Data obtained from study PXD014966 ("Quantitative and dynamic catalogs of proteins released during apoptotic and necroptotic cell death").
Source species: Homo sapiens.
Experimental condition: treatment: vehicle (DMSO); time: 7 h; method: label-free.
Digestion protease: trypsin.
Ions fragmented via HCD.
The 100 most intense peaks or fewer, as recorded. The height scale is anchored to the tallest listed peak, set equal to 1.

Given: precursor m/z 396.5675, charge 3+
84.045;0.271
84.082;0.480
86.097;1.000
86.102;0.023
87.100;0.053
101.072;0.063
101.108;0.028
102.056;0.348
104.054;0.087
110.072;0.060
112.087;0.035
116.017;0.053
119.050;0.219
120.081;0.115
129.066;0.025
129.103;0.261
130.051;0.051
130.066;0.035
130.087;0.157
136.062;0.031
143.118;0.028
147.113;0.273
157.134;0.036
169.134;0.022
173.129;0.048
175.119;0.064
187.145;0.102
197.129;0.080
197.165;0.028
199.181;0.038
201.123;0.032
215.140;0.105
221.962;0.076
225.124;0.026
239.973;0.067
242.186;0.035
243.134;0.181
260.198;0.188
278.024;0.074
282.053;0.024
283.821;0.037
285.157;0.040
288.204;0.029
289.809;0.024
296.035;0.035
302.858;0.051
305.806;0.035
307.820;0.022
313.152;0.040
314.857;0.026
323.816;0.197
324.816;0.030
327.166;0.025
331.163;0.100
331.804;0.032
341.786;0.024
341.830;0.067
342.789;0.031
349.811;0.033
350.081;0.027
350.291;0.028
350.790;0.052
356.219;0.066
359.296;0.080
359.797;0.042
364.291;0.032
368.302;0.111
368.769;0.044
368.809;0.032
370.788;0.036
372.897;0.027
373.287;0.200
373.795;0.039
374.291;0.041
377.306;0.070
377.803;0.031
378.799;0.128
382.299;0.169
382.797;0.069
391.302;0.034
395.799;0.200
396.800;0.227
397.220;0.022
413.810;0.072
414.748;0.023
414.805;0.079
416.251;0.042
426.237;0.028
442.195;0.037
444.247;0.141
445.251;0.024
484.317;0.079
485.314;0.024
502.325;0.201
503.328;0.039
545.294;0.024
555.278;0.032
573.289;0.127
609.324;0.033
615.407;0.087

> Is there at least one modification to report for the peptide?
No, none to report.

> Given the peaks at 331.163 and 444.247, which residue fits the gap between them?
Subtraction gives 113.084, which matches the residue mass of leucine or isoleucine (L/I) (113.084).

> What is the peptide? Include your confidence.
KSDLEIELLK 99%

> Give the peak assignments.
* 147.11 = y1
* 260.20 = y2
* 187.15 = y3++
* 502.33 = y4
* 615.41 = y5
* 331.16 = b3
* 444.25 = b4
* 573.29 = b5
* 129.10 = y1-H2O
* 130.09 = y1-NH3
* 242.19 = y2-H2O
* 484.32 = y4-H2O
* 313.15 = b3-H2O
* 426.24 = b4-H2O
* 555.28 = b5-H2O
* 101.11 = a1
* 416.25 = a4
* 545.29 = a5
* 356.22 = internal LEI
* 84.05 = imm E-H2O
* 84.08 = imm K-NH3
* 86.10 = imm L/I
* 102.06 = imm E
* 87.10 = imm L/I isotope
* 445.25 = b4 isotope
* 503.33 = y4 isotope

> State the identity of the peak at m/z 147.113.
The signal at m/z 147.113 is annotated y1: the last residue (K), charge 1+.

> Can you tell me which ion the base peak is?
Peak at m/z 86.097, assigned imm L/I: the immonium ion of leucine or isoleucine.

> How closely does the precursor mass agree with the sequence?
The theoretical m/z is 396.5676, which gives an error of -0.2 ppm.

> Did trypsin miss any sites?
The chain stayed uncut after K1, which makes 1.